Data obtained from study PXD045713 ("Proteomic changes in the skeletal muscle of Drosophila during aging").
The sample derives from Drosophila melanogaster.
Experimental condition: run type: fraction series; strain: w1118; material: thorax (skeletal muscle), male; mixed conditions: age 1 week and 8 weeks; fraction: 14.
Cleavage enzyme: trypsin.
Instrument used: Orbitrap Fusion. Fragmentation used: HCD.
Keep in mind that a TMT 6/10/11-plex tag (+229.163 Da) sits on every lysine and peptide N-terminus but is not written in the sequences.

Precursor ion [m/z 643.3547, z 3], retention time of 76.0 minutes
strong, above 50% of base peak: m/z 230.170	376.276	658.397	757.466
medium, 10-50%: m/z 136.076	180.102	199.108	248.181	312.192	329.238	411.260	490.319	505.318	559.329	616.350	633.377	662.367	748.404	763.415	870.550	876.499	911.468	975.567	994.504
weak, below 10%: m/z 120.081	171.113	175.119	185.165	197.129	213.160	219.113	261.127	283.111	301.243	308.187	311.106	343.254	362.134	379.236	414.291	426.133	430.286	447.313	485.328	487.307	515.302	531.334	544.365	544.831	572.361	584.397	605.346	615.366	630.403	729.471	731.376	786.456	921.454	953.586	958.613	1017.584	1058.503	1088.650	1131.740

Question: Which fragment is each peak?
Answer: 376.276: y1 +K | 505.318: y2 +E | 633.377: y3 +Q | 748.404: y4 +D | 911.468: y5 +Y | 1058.503: y6 +M(+15.99) | 329.238: b1 +V | 430.286: b2 +T | 559.329: b3 +E | 658.397: b4 +V | 757.466: b5 +V | 870.550: b6 +I | 1017.584: b7 +M(+15.99) | 487.307: y2-H2O | 615.366: y3-H2O | 616.350: y3-NH3 | 308.187: y3-H2O++ | 731.376: y4-NH3 | 994.504: y6-CH4SO | 953.586: b7-CH4SO | 301.243: a1 | 531.334: a3 | 630.403: a4 | 729.471: a5 | 185.165: VI-CO internal | 213.160: VI internal | 261.127: IM(+15.99) internal | 283.111: M(+15.99)Y-CO internal | 311.106: M(+15.99)Y internal | 426.133: M(+15.99)YD internal | 136.076: imm(Y) | 230.170: intact tag

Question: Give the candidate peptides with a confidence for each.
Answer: VTEVVIM(+15.99)YDQEK
Est. probability: 99%
Close rivals: nothing close

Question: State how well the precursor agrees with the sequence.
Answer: We calculate m/z 643.3532, so the error is +2.3 ppm.

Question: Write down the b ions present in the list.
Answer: b1, b2, b3, b4, b5, b6 and b7.

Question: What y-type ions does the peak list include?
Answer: y1, y2, y3, y4, y5 and y6.

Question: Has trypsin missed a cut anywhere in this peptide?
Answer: No missed sites.